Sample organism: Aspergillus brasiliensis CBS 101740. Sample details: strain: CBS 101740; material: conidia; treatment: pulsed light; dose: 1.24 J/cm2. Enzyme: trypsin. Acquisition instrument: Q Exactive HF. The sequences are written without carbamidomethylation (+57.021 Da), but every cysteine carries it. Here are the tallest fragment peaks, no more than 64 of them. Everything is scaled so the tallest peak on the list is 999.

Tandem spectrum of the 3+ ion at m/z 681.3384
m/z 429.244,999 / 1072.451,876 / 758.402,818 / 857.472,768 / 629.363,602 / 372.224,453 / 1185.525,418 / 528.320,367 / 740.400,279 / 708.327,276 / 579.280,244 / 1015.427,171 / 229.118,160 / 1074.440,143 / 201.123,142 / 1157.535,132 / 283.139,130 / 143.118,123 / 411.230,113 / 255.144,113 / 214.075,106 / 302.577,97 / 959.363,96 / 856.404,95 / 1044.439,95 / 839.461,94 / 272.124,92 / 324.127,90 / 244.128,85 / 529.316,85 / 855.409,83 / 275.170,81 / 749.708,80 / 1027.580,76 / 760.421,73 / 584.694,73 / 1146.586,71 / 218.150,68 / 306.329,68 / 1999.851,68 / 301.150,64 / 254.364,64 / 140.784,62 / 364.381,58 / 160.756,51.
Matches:
1. GDVLGHEFCGIVETVGPGAK, firm, 99%
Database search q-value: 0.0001 | Precursor neutral mass: 2040.993 Da
Fragment assignments:
m/z 429.244,999 = y(5) / 1072.451,876 = b(10) / 758.402,818 = y(8) / 857.472,768 = y(9) / 629.363,602 = y(7) / 372.224,453 = y(4) / 1185.525,418 = b(11) / 528.320,367 = y(6) / 740.400,279 = y(8)-H2O / 708.327,276 = b(7) / 579.280,244 = b(6) / 1015.427,171 = b(9) / 229.118,160 = int(VE) / 1074.440,143 = ? / 201.123,142 = y(2)-NH3 / 1157.535,132 = a(11) / 283.139,130 = int(GPGA) / 143.118,123 = ? / 411.230,113 = ? / 255.144,113 = ? / 214.075,106 = ? / 302.577,97 = ? / 959.363,96 = ? / 856.404,95 = ? / 1044.439,95 = ? / 839.461,94 = y(9)-H2O / 272.124,92 = b(3) / 324.127,90 = ? / 244.128,85 = a(3) / 529.316,85 = ? / 855.409,83 = b(8) / 275.170,81 = y(3) / 749.708,80 = ? / 1027.580,76 = y(11) / 760.421,73 = ? / 584.694,73 = ? / 1146.586,71 = ? / 218.150,68 = y(2) / 306.329,68 = ? / 1999.851,68 = ? / 301.150,64 = ? / 254.364,64 = ? / 140.784,62 = ? / 364.381,58 = ? / 160.756,51 = ?.